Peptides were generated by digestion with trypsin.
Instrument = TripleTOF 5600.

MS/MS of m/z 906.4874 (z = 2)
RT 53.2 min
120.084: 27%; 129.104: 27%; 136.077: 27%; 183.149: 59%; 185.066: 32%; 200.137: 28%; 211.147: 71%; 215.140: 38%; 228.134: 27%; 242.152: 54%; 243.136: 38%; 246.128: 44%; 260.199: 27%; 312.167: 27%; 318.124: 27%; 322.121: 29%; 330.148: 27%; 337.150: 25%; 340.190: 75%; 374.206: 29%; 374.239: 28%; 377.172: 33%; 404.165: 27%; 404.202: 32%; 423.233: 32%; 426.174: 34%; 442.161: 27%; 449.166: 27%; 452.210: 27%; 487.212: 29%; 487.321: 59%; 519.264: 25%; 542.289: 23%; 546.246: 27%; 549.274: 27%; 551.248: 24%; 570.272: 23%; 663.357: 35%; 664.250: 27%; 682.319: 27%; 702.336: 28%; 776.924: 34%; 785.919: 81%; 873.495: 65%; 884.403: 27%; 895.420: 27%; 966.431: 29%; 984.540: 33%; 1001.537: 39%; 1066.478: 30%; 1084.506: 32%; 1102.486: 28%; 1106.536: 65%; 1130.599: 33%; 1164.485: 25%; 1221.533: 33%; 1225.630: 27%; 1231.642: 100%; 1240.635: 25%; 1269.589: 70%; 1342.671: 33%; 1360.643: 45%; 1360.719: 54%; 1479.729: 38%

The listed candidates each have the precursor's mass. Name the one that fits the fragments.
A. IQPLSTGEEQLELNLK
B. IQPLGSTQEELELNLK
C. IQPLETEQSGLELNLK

(C)

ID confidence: 99%
Fragment ions:
260.199 y_2+
374.239 y_3+
487.321 y_4+
873.495 y_8+
1130.599 y_10+
1231.642 y_11+
1360.719 y_12+
785.919 y_14++
242.152 b_2+
984.540 y_9-NH3+
1342.671 y_12-H2O+
776.924 y_14-H2O++
570.272 PLETE internal